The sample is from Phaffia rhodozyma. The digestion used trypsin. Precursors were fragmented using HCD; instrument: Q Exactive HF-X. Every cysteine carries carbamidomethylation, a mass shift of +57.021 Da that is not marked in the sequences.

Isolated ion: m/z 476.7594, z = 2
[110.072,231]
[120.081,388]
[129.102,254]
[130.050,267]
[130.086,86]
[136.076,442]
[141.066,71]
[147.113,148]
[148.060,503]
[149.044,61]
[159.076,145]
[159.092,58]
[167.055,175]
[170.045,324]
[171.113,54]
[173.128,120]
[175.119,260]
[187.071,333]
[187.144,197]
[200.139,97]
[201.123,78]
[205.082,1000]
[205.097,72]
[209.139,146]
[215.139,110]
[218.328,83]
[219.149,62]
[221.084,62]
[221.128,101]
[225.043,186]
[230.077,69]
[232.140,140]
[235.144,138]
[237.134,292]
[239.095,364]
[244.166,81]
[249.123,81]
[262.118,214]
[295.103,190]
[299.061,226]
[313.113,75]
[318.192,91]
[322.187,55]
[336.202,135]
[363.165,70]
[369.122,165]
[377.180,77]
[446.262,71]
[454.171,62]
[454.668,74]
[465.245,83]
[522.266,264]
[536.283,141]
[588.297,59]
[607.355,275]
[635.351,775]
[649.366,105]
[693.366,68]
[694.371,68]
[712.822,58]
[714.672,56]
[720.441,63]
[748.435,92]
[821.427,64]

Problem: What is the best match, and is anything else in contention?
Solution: HVVEGLIGE [0.99]

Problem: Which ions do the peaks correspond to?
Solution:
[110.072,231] immonium H
[120.081,388] n/a
[129.102,254] n/a
[130.050,267] y1-H2O
[130.086,86] n/a
[136.076,442] n/a
[141.066,71] n/a
[147.113,148] n/a
[148.060,503] y1
[149.044,61] n/a
[159.076,145] n/a
[159.092,58] n/a
[167.055,175] n/a
[170.045,324] n/a
[171.113,54] n/a
[173.128,120] n/a
[175.119,260] n/a
[187.071,333] y2-H2O
[187.144,197] n/a
[200.139,97] n/a
[201.123,78] n/a
[205.082,1000] y2
[205.097,72] n/a
[209.139,146] a2
[215.139,110] n/a
[218.328,83] n/a
[219.149,62] n/a
[221.084,62] n/a
[221.128,101] n/a
[225.043,186] n/a
[230.077,69] n/a
[232.140,140] n/a
[235.144,138] n/a
[237.134,292] b2
[239.095,364] n/a
[244.166,81] n/a
[249.123,81] n/a
[262.118,214] n/a
[295.103,190] n/a
[299.061,226] n/a
[313.113,75] n/a
[318.192,91] b3-H2O
[322.187,55] n/a
[336.202,135] b3
[363.165,70] n/a
[369.122,165] n/a
[377.180,77] n/a
[446.262,71] n/a
[454.171,62] n/a
[454.668,74] n/a
[465.245,83] b4
[522.266,264] b5
[536.283,141] n/a
[588.297,59] n/a
[607.355,275] a6
[635.351,775] b6
[649.366,105] n/a
[693.366,68] n/a
[694.371,68] n/a
[712.822,58] n/a
[714.672,56] n/a
[720.441,63] a7
[748.435,92] b7
[821.427,64] n/a